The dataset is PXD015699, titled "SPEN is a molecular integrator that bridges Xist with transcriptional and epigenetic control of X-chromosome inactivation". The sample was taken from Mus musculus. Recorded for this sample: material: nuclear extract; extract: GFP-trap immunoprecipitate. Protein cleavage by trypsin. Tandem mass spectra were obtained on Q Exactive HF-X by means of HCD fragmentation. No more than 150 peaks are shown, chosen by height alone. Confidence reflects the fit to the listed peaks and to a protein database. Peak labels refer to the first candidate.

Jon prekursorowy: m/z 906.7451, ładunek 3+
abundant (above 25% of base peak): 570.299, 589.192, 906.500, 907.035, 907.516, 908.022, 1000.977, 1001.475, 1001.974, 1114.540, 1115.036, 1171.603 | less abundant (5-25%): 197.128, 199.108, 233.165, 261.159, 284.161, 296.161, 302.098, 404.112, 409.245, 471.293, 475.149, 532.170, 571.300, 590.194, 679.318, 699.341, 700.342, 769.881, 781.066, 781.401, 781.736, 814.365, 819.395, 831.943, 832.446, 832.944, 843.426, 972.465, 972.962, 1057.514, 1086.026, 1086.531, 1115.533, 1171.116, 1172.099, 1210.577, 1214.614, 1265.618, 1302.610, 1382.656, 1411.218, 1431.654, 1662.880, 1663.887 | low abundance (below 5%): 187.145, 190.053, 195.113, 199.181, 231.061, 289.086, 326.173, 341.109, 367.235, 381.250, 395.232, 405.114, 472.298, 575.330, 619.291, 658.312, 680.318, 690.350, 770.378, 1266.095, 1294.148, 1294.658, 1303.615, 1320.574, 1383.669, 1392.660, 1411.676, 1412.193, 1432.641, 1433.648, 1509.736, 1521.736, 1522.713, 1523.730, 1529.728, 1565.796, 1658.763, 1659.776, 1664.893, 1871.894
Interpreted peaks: 570.299 = y5 | 699.341 = y6 | 814.365 = y7 | 1382.656 = y13 | 769.881 = y14²⁺ | 972.465 = y19²⁺ | 1000.977 = y20²⁺ | 1057.514 = y21²⁺ | 1086.026 = y22²⁺ | 1114.540 = y23²⁺ | 190.053 = b1 | 1210.577 = y11-H2O | 1521.736 = y14-NH3 | 302.098 = int DDA | 571.300 = y5 isotope | 700.342 = y6 isotope | 770.378 = y14²⁺ isotope | 972.962 = y19²⁺ isotope | 1001.475 = y20²⁺ isotope | 1001.974 = y20²⁺ 2nd isotope | 1086.531 = y22²⁺ isotope | 1115.036 = y23²⁺ isotope | 1115.533 = y23²⁺ 2nd isotope | 1383.669 = y13 isotope
Possible identities:
1. (ac)-M(ox)DDAGGLGGSGGFRPGVDSLDEPPNSR: fairly confident
Modified residues: acetylation on the N-terminus and oxidation on M1; Calculated monoisotopic mass: 2717.1987 Da; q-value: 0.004; Protein's organism: Mus musculus; Measured neutral mass: 2717.213 Da; Stretches of unproven order: D2-A4, G9-F13, P15-L20, P23-R27